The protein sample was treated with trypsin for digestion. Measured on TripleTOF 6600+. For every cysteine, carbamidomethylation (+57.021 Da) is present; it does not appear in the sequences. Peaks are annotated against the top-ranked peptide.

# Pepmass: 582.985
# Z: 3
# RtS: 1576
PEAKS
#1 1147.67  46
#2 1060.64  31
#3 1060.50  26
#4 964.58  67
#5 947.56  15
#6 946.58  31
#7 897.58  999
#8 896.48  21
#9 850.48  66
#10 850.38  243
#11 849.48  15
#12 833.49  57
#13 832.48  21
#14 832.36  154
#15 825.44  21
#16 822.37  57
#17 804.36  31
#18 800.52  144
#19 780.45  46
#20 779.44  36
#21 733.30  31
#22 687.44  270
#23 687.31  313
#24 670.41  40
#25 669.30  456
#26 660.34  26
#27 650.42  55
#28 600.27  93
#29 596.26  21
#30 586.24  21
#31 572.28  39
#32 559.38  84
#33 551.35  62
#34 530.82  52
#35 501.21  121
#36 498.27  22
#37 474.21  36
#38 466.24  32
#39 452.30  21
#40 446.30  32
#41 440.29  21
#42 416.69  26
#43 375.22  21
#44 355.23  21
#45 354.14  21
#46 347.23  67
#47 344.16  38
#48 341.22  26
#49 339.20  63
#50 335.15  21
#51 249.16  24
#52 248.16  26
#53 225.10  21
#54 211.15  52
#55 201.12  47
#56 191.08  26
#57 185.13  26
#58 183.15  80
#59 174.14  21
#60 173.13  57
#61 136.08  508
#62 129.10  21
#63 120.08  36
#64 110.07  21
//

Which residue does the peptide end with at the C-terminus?
Lysine, i.e. K.

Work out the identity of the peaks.
248.16  y2 +TK
347.23  y3 +V
446.30  y4 +V
559.38  y5 +L
687.44  y6 +Q
800.52  y7 +I
897.58  y8 +P
1060.64  y9 +Y
530.82  y9^2
1147.67  y10 +S
225.10  b2 +HS
354.14  b3 +E
501.21  b4 +F
600.27  b5 +V
687.31  b6 +S
344.16  b6^2
850.38  b7 +Y
474.21  b8^2 +P
1060.50  b9 +I
129.10  y1-18
670.41  y6-17
440.29  y8-18^2
669.30  b6-18
335.15  b6-18^2
832.36  b7-18
416.69  b7-18^2
572.28  a5
173.13  internal VT-28
201.12  internal VT
211.15  internal PI
339.20  internal PIQ
341.22  internal QLV
355.23  internal IQL
110.07  immonium H
120.08  immonium F
136.08  immonium Y

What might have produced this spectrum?
HSEFVSYPIQLVVTK
Chance of being right: 99%